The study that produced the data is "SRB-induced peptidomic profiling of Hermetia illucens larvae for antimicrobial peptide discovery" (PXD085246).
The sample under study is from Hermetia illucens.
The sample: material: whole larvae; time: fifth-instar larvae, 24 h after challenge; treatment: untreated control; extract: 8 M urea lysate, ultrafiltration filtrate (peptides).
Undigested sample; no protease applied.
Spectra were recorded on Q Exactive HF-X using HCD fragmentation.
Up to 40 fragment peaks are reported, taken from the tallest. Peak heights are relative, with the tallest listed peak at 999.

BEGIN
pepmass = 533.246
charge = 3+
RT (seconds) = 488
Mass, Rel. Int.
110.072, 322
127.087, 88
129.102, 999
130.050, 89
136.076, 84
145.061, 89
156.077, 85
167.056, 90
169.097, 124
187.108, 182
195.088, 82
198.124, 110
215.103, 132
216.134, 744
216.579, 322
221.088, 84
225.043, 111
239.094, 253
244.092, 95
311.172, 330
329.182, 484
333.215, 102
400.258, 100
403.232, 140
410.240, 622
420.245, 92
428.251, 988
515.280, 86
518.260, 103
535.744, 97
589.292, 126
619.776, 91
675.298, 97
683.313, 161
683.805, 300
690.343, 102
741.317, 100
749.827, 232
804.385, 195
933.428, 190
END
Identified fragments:
110.07  imm. H
683.81  y12-17^2
749.83  y13^2
804.39  y7
933.43  y8
187.11  a2
683.31  y12-18^2
403.23  y3
215.10  b2
589.29  y5
518.26  y4
690.34  y6
741.32  y13-17^2
535.74  y9^2
619.78  y11-17^2
Shortlist:
1. VDQQGHENTADREV, very strong, 99%
Theoretical neutral mass: 1596.7128 Da | Share of listed intensity explained: 28% | Backbone bonds with an ion: 9 of 13 | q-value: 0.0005 | Residues whose order the peaks leave open: Q3-G5, R12-V14